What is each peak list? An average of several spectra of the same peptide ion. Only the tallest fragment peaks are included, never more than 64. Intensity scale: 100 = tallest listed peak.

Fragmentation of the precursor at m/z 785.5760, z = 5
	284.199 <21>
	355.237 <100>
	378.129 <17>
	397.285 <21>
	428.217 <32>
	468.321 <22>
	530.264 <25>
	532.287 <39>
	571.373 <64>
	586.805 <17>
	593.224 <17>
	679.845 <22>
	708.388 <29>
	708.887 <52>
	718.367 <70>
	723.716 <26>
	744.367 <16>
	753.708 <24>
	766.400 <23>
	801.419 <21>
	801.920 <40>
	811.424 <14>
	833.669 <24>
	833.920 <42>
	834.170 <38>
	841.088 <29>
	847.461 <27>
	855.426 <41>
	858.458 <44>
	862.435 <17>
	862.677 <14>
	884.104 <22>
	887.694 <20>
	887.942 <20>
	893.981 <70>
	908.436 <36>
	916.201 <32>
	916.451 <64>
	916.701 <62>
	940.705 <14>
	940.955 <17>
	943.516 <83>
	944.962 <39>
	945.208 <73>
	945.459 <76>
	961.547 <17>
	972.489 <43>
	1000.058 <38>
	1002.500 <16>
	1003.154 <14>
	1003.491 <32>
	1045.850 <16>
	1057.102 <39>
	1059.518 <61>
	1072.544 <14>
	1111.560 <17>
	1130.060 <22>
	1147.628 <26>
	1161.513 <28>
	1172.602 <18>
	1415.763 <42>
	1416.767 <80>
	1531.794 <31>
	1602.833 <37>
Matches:
* FDDTNPVKEDIEYVDSIKNDVEWLGFHWSGNVR | 0.99
Formula: C177H255N45O57
Theoretical neutral mass: 3922.8438 Da
Stretches of unproven order: F1-D3, T4-N5, P6-V7, E9-D10, Y13-V14, S16-I17, N19-V21, S29-R33
Assigned peaks:
	284.199 <21> "?"
	355.237 <100> "?"
	378.129 <17> "b3"
	397.285 <21> "?"
	428.217 <32> "y7++"
	468.321 <22> "?"
	530.264 <25> "y9++"
	532.287 <39> "y5"
	571.373 <64> "?"
	586.805 <17> "y10++"
	593.224 <17> "b5"
	679.845 <22> "y11++"
	708.388 <29> "?"
	708.887 <52> "?"
	718.367 <70> "y6"
	723.716 <26> "?"
	744.367 <16> "y12++"
	753.708 <24> "y19+++"
	766.400 <23> "?"
	801.419 <21> "?"
	801.920 <40> "?"
	811.424 <14> "?"
	833.669 <24> "?"
	833.920 <42> "?"
	834.170 <38> "?"
	841.088 <29> "y21+++"
	847.461 <27> "?"
	855.426 <41> "y7"
	858.458 <44> "?"
	862.435 <17> "?"
	862.677 <14> "?"
	884.104 <22> "y22+++"
	887.694 <20> "?"
	887.942 <20> "?"
	893.981 <70> "?"
	908.436 <36> "y15++"
	916.201 <32> "?"
	916.451 <64> "?"
	916.701 <62> "?"
	940.705 <14> "?"
	940.955 <17> "?"
	943.516 <83> "?"
	944.962 <39> "?"
	945.208 <73> "?"
	945.459 <76> "?"
	961.547 <17> "?"
	972.489 <43> "y16++"
	1000.058 <38> "?"
	1002.500 <16> "y8"
	1003.154 <14> "y25+++"
	1003.491 <32> "y25+++ isotope"
	1045.850 <16> "y26+++"
	1057.102 <39> "?"
	1059.518 <61> "y9"
	1072.544 <14> "y18++"
	1111.560 <17> "?"
	1130.060 <22> "y19++"
	1147.628 <26> "?"
	1161.513 <28> "b10"
	1172.602 <18> "y10"
	1415.763 <42> "?"
	1416.767 <80> "?"
	1531.794 <31> "?"
	1602.833 <37> "?"

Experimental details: organism=Escherichia coli. Peptide fragmentation: HCD.